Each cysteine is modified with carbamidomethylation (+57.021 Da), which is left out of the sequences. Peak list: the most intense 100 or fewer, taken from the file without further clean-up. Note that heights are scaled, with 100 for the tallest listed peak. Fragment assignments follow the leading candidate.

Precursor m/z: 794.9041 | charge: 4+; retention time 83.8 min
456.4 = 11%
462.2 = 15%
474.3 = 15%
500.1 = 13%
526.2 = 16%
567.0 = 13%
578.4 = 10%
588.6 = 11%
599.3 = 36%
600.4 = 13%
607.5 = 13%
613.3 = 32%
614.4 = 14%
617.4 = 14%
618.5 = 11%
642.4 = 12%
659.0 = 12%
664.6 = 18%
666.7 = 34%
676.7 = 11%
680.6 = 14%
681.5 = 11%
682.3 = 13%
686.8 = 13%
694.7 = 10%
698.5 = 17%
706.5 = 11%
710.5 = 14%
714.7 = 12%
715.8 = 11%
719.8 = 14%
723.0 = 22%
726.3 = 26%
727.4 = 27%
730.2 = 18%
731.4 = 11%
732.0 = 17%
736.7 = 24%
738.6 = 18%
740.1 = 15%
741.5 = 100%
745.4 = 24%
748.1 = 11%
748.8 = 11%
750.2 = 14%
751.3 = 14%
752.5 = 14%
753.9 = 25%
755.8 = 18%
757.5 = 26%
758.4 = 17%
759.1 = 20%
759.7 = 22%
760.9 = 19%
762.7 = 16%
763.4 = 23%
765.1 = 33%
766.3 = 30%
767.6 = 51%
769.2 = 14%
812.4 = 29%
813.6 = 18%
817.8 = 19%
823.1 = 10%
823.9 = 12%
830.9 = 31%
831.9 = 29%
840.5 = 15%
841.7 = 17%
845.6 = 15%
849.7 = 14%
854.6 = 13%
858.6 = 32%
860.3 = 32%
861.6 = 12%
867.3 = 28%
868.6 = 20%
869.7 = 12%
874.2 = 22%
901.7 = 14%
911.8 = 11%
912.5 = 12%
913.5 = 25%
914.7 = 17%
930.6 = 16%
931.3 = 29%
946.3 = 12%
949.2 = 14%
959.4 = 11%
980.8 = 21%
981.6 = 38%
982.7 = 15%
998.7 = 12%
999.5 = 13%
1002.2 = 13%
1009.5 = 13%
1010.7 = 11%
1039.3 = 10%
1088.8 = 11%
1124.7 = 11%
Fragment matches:
y4 462.2
y5 +H 599.3
y6 +V 698.5
y7 +N 812.4
y15²⁺ 823.1
b5 617.4
b6 +K 745.4
b7 +L 858.6
b12²⁺ 666.7
b15²⁺ +SIE 830.9
b17²⁺ +AQ 930.6
b19²⁺ +CG 1039.3
y5+i 600.4
y7+i 813.6
Peptide: VVRFDKLPGFGDSIEAQCGTSVNVHSSLR at M+1 (confidence 70%); or VVRFDKLPGFGDSIEAQCGTSVDVHSSLR (confidence 20%)
Precursor neutral mass: 3175.587 Da (M+1 peak)

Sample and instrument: The biological source of the sample is Gallus gallus. The sample: strain: Lohmann Tradition laying hens; material: egg vitelline membrane; time: 28 days storage; treatment: storage at 4 °C. The sample was digested using trypsin. Instrument for these spectra: LTQ Orbitrap Velos. Expect fragment mass errors of up to 0.5 m/z.